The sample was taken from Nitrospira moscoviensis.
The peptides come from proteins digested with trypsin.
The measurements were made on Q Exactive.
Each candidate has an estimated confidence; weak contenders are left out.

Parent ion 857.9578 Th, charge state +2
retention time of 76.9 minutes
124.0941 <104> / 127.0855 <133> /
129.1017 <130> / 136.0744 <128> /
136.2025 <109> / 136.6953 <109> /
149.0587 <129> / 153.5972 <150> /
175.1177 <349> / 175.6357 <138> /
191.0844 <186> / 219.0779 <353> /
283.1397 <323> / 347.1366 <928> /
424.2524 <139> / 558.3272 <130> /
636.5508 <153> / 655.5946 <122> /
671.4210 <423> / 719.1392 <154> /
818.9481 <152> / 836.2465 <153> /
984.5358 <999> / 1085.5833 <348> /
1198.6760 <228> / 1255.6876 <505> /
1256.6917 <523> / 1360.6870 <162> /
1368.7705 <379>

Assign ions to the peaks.
* 175.12 = y1
* 191.08 = a2
* 219.08 = b2
* 283.14 = b3-CH4SO
* 347.14 = b3
* 558.33 = y5
* 671.42 = y6
* 984.54 = y9
* 1085.58 = y10
* 1198.68 = y11
* 1255.69 = y12
* 1256.69 = y12 M+1
* 1368.77 = y13

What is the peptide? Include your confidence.
M[+15.9949]AQLGLTPTDIANVVR
Confidence in the match: very strong, 99%
Lower-ranked matches: none close

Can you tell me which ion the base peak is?
The ion y9 accounts for m/z 984.5358: the last 9 residues (PTDIANVVR), charge 1+.

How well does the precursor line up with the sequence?
m/z (calc) = 857.9615; error = -4.3 ppm.

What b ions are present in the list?
b2 and b3.

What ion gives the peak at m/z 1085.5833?
Assignment for m/z 1085.5833: y10, i.e. the last 10 residues (TPTDIANVVR), charge 1+.